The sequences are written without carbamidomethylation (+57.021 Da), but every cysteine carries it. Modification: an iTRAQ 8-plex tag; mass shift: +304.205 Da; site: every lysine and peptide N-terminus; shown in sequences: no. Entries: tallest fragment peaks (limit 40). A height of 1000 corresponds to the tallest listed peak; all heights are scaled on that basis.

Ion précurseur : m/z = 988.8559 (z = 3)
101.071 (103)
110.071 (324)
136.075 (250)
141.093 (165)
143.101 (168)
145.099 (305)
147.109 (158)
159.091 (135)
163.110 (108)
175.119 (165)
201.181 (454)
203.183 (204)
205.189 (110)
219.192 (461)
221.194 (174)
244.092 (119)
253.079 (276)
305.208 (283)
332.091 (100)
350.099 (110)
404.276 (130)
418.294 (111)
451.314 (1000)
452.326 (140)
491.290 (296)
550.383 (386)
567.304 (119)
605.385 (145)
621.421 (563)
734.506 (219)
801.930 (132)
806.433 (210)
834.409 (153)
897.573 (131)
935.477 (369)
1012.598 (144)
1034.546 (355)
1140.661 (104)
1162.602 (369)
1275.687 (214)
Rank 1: WSLDEVQLSDM[Oxidation]SLQDYIAVK 0.99
Error: +1.6 ppm; Explained intensity: 56%; Organism: Penaeus vannamei; Precursor neutral mass: 2963.546 Da; Stretches of unproven order: S2-D4, D10-L13
Labelled peaks:
451.314  y(1)
550.383  y(2)
621.421  y(3)
734.506  y(4)
897.573  y(5)
1012.598  y(6)
1140.661  y(7)
801.930  y(11)++
491.290  b(1)
806.433  b(4)
935.477  b(5)
1034.546  b(6)
1162.602  b(7)
1275.687  b(8)
244.092  internal QD
332.091  internal SDM[Oxidation]-H2O
350.099  internal SDM[Oxidation]
101.071  Q immonium
136.075  Y immonium
159.091  W immonium

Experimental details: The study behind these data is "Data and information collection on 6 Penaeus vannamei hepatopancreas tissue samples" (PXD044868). This sample is of Penaeus vannamei origin. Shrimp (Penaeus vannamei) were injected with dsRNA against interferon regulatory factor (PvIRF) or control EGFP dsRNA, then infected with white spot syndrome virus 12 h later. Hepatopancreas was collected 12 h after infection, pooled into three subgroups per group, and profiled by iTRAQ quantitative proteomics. Experimental condition: material: hepatopancreas; treatment: white spot syndrome virus infection; time: 12 h post infection. The protein sample was treated with trypsin for digestion. Spectrometer: Q Exactive HF.